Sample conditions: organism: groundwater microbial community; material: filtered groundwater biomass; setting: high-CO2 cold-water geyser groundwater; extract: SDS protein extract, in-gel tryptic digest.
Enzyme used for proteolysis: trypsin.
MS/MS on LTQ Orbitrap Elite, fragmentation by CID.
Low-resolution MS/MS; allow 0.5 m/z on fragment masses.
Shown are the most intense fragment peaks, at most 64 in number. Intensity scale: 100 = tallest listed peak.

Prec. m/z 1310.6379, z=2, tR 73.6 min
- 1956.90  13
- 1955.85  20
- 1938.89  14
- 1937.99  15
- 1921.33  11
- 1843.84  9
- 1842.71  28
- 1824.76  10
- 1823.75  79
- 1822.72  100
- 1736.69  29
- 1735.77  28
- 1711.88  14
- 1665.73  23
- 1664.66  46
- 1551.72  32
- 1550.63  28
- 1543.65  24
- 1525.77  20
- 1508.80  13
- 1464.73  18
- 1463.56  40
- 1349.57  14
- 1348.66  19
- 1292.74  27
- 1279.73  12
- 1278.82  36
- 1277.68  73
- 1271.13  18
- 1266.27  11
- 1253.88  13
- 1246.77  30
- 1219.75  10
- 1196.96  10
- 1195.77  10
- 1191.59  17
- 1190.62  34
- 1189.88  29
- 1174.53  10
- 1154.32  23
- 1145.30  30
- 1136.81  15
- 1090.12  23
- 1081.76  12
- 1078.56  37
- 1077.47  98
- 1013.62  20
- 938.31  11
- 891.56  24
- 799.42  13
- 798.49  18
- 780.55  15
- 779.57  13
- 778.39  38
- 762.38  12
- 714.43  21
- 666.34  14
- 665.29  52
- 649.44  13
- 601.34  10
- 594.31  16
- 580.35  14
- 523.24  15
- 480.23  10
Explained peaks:
480.23 → y4
594.31 → y5 +N
665.29 → y6 +A
778.39 → y7 +I
891.56 → y8 +I
1077.47 → y10 +GE
1190.62 → y11 +I
1277.68 → y12 +S
1348.66 → y13 +A
1463.56 → y14 +D
1550.63 → y15 +S
1664.66 → y16 +N
1735.77 → y17 +A
1822.72 → y18 +S
1090.12 → y22²⁺
1154.32 → y23²⁺ +Q
798.49 → b8
1543.65 → b16
1842.71 → b19 +GEI
1955.85 → b20 +I
523.24 → b5-H2O
580.35 → b6-H2O
780.55 → b8-H2O
938.31 → b10-H2O
1525.77 → b16-H2O
1711.88 → b18-H2O
1937.99 → b20-H2O
666.34 → y6+i
779.57 → y7+i
1078.56 → y10+i
1191.59 → y11+i
1278.82 → y12+i
1349.57 → y13+i
1464.73 → y14+i
1551.72 → y15+i
1665.73 → y16+i
1736.69 → y17+i
1823.75 → y18+i
1843.84 → b19+i
1956.90 → b20+i
Top candidate: EIAQVGSISANSDASIGEIIANAM[Oxidation]DK
Confidence in the match: near certain
PTMs: oxidation on M24
Elemental formula: C108H182N30O43S
Calculated monoisotopic mass: 2619.2698 Da
Mass error: -3.3 ppm
Bonds covered: 16 of 25
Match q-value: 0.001